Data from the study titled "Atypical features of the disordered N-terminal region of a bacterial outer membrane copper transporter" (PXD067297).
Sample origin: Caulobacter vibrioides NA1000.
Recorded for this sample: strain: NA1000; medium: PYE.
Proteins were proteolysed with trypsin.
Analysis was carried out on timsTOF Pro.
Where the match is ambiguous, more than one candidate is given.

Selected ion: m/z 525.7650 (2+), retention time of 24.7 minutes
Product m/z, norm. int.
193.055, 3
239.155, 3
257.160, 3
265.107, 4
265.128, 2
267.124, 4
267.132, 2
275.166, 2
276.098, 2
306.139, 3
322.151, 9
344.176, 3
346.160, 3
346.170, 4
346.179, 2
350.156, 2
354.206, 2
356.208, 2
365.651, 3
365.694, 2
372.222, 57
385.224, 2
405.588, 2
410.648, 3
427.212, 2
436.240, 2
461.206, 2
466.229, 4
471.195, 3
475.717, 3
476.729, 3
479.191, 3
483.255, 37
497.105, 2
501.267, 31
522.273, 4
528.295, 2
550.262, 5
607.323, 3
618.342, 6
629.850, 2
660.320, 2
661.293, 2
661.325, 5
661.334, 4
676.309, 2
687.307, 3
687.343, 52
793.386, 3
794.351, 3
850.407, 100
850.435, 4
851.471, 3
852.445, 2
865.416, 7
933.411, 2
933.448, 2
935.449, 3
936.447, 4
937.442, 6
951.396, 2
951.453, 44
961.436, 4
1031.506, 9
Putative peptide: VTYWEPQK (0.99)
Modifications: none
Precursor error: -2.6 ppm
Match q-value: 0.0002
Organism: Caulobacter vibrioides
Order taken from the database: P6-K8
Matched peaks: y2-H2O 257.160, y5 2+ 344.176, y3 372.222, int YWE 479.191, y4-H2O 483.255, y4 501.267, a4 522.273, b4 550.262, b5-H2O 661.293, y5 687.343, y6 850.407, y7-H2O 933.448, y7 951.453